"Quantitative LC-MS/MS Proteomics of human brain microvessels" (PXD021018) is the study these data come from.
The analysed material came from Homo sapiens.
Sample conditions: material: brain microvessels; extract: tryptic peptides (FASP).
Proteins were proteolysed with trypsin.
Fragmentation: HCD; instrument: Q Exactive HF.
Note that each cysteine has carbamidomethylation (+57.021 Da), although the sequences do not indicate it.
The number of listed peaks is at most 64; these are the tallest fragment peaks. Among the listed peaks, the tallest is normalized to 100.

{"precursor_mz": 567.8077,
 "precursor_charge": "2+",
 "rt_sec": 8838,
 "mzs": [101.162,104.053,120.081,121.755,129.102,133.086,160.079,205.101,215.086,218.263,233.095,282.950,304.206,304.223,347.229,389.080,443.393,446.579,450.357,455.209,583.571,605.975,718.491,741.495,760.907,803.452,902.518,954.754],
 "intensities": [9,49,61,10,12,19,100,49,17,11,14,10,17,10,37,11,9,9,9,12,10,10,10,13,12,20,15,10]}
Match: MTVDDLLSLK (0.85) / other (0.15)
Precursor error: +0.6 ppm; Explained intensity: 37%; Cleavages seen: 3 of 9; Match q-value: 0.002; Taxon: Homo sapiens; Cleavage: one end was not made by the enzyme; Residues the ladder does not order: M1-T2, D4-L7, S8-K10
Peak labels: 104.053 = imm M, 205.101 = a2, 347.229 = y3, 803.452 = y7, 215.086 = b2-H2O, 902.518 = y8, 233.095 = b2, 129.102 = y1-H2O